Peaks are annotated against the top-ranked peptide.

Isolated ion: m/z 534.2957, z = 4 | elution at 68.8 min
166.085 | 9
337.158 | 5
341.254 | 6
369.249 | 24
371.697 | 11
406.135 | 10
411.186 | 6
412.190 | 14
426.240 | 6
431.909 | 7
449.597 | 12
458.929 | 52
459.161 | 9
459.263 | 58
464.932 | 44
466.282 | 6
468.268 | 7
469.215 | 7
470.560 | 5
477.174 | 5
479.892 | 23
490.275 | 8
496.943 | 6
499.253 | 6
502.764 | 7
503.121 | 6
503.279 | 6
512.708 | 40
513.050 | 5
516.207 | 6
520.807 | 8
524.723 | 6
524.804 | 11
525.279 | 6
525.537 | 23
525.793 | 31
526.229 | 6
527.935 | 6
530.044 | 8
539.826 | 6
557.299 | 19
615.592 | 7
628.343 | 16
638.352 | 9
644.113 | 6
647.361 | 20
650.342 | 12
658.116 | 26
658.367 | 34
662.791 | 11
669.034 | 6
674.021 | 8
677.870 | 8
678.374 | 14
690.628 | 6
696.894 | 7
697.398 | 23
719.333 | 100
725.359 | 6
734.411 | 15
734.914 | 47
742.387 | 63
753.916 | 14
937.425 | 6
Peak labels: 628.343 y5+; 742.387 y6+; 371.697 y6++; 525.279 b5+; 426.240 b8++; 647.361 b12++; 431.909 b12+++; 696.894 b13++; 464.932 b13+++; 753.916 b14++; 557.299 b15+++; 725.359 y6-NH3+; 638.352 b12-H2O++; 530.044 precursor-NH3++++
Sequence: RDVGPKTPLLDTVNYPVHL
Confidence in the match: 90%
Alternatives: none
Monoisotopic mass: 2133.1582 Da
Error: -2.1 ppm
Bond coverage: 6 of 18
Protein match: 1-deoxy-D-xylulose-5-phosphate synthase (dxs, O81954)
Position in protein: 73-91
Observed mass: 2133.154 Da
Order taken from the database: R1-P5, K6-P8, L9-T12, P16-L19

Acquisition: Sample: Chlamydomonas reinhardtii. Co-fractionation and crosslinking mass spectrometry to discover conserved protein complexes in Chlamydomonas reinhardtii. A native cell extract was separated by size exclusion chromatography. Each fraction was crosslinked with DSSO and digested with trypsin or chymotrypsin, and each digest was run twice. The peptides result from digestion with chymotrypsin. Instrument used: Orbitrap Fusion Lumos. Fragmentation used: CID.